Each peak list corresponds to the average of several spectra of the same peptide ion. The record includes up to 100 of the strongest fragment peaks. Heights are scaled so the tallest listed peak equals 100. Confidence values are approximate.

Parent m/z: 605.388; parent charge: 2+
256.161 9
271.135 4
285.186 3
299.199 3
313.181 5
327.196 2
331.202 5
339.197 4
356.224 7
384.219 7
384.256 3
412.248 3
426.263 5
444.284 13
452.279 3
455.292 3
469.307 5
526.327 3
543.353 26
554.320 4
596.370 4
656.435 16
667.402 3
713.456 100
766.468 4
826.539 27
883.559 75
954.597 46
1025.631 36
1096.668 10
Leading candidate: LAAAGLGLVLVGR
Confidence: 99%
Molecular formula: C55H100N16O14; Backbone bonds with an ion: 10 of 12; Residues the ladder does not order: V11-R13
Fragment annotation: 331.202 = y3, 444.284 = y4, 543.353 = y5, 656.435 = y6, 713.456 = y7, 826.539 = y8, 883.559 = y9, 954.597 = y10, 1025.631 = y11, 1096.668 = y12, 256.161 = b3, 327.196 = b4, 384.219 = b5, 554.320 = b7, 667.402 = b8, 766.468 = b9, 526.327 = y5-NH3, 299.199 = a4, 356.224 = a5, 596.370 = parent-H2O++, 271.135 = int AAAG, 313.181 = int AAGL

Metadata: Taxonomy: Zea mays. Fragment ions were generated by CID.